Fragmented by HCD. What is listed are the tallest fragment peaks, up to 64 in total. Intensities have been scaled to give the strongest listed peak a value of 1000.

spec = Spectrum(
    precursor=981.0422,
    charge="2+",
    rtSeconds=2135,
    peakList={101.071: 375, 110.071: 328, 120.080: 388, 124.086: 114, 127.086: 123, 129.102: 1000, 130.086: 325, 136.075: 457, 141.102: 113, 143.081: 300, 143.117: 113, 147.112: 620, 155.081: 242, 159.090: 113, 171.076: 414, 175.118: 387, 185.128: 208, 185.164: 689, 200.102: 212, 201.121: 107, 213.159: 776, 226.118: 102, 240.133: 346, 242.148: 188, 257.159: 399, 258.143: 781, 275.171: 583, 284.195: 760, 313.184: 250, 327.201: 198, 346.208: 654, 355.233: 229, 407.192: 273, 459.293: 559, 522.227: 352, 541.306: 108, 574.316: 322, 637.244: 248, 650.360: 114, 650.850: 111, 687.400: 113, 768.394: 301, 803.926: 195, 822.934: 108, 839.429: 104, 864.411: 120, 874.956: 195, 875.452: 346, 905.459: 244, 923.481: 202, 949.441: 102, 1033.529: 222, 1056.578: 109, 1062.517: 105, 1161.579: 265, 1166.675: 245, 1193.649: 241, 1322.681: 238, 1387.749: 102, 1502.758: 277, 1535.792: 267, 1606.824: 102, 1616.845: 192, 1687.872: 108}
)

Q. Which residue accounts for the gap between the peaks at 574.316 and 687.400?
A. A difference of 113.084 is observed; it matches leucine or isoleucine (L/I), residue mass 113.084.

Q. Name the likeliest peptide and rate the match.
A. VLAAAGGVEHQQLLDLAQK, probability 0.99

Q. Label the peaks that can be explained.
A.
101.071	immonium Q
110.071	immonium H
129.102	y1-H2O
130.086	y1-NH3
143.081	int AA
147.112	y1
185.128	int LA
185.164	a2
200.102	int AQ
213.159	b2
242.148	int QL
257.159	y2-H2O
258.143	y2-NH3
275.171	y2
284.195	b3
313.184	int LAQ
327.201	int LAAA
346.208	y3
355.233	b4
459.293	y4
574.316	y5
687.400	y6
768.394	y14 2+
803.926	y15 2+
839.429	y16 2+
874.956	y17 2+
875.452	y17 2+ isotope
1033.529	b11
1056.578	y9
1161.579	b12
1193.649	y10
1322.681	y11
1387.749	b14
1502.758	b15
1535.792	y14
1606.824	y15

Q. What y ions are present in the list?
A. y1, y2, y3, y4, y5, y6, y9, y10, y11, y14, y15, y16 and y17.